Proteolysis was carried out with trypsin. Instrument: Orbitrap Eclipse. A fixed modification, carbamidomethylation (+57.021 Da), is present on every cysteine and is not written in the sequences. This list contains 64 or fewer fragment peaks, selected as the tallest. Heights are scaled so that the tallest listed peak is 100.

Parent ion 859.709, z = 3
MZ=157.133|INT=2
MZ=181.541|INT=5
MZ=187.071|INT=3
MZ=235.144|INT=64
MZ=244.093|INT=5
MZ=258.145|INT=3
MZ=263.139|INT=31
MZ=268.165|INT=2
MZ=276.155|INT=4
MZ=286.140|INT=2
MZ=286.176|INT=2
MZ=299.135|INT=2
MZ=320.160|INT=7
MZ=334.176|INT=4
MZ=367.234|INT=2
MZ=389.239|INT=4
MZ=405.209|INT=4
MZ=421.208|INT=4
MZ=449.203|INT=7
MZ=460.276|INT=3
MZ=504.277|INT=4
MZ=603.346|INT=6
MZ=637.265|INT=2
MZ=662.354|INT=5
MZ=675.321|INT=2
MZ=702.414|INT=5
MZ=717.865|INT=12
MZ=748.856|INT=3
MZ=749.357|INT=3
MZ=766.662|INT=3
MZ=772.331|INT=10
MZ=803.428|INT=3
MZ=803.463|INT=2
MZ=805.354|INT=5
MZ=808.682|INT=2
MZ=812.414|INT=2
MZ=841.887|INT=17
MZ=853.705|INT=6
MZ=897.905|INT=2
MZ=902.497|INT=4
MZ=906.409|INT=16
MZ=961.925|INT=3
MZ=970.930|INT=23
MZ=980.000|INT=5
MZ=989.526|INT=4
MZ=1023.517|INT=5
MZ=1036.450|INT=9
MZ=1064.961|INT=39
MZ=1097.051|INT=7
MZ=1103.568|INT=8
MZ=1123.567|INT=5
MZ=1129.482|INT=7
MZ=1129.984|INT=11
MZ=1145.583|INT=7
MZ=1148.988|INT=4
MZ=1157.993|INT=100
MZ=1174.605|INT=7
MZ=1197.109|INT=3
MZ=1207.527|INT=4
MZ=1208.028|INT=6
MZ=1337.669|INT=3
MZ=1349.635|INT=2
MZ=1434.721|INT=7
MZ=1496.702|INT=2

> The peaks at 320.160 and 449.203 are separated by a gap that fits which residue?
Difference 129.043, in line with glutamate (E) (residue mass 129.043).

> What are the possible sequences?
#1 YVGEGMEEGEFSEAREDMAALEK (confident, 99%)

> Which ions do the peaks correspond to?
y2 at 276.155, y3 at 389.239, y4 at 460.276, y6 at 662.354, y12 at 1349.635, y12^2 at 675.321, y13 at 1496.702, y13^2 at 748.856, y15^2 at 841.887, y17^2 at 970.930, y18^2 at 1036.450, y19^2 at 1064.961, y20^2 at 1129.482, y21^2 at 1157.993, y21^3 at 772.331, y22^2 at 1207.527, y22^3 at 805.354, b2 at 263.139, b3 at 320.160, b4 at 449.203, b6 at 637.265, y2-H2O at 258.145, y17-H2O^2 at 961.925, y21-H2O^2 at 1148.988, a2 at 235.144, a4 at 421.208, prec-H2O^3 at 853.705, GE internal at 187.071, GEG internal at 244.093, VGE internal at 286.140, y13^2 iso1 at 749.357, y20^2 iso1 at 1129.984, y22^2 iso1 at 1208.028